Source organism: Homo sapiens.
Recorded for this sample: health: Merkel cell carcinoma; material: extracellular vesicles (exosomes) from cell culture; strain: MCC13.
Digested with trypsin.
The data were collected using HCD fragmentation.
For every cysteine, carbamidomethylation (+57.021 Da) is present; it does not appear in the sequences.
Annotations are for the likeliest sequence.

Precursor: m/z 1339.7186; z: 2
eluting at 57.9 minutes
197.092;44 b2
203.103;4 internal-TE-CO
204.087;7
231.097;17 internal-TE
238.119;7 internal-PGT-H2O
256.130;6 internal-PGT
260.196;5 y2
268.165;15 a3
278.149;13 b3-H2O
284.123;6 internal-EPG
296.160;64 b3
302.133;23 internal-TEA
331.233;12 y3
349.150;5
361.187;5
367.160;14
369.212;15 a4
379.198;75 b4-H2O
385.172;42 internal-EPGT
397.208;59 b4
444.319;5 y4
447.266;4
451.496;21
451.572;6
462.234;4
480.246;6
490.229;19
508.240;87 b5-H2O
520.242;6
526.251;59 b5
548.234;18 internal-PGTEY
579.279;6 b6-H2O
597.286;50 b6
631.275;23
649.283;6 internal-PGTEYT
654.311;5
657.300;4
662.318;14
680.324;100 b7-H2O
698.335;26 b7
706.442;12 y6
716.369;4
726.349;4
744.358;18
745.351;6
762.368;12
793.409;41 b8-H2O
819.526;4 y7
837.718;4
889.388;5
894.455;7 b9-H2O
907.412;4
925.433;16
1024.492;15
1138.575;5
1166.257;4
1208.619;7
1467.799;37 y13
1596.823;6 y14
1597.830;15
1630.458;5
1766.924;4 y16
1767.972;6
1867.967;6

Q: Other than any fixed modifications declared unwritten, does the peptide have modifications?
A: Yes, it is modified: acetylation on the N-terminus.

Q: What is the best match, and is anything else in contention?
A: (ac)-PGVTEATITGLEPGTEYTIYVIALK
P(correct): 99%